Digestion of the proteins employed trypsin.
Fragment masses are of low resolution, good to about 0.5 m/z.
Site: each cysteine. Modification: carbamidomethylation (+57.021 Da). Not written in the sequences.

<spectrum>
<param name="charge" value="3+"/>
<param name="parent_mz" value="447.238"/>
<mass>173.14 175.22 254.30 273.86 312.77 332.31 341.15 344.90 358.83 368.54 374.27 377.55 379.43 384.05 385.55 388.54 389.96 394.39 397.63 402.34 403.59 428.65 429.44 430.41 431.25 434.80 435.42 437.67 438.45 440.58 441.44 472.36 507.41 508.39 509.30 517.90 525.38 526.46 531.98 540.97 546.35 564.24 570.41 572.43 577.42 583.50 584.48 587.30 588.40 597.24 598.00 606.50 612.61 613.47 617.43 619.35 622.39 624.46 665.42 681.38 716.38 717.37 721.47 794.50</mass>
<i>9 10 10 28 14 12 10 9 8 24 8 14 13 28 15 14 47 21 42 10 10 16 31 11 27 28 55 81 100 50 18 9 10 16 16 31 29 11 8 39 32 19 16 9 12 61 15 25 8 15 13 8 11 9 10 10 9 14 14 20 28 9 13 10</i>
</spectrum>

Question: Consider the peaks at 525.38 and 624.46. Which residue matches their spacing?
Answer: A difference of 99.08 is observed; it matches valine (V), residue mass 99.07.

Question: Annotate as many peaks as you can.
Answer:
- a2, 173.14
- y5^2, 312.77
- b6^2, 358.83
- y6^2, 377.55
- y7^2, 434.80
- b4 or b8^2, 472.36
- y4, 525.38
- y4 M+1, 526.46
- b9^2, 540.97
- y9^2, 570.41
- b5, 587.30
- b5 M+1, 588.40
- y5, 624.46
- b6, 716.38
- b6 M+1, 717.37

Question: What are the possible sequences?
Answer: SLRDDEVQHIK (prob. 99%)

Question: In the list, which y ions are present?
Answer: y4, y5, y6, y7 and y9.

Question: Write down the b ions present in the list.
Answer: b5, b6 and b9.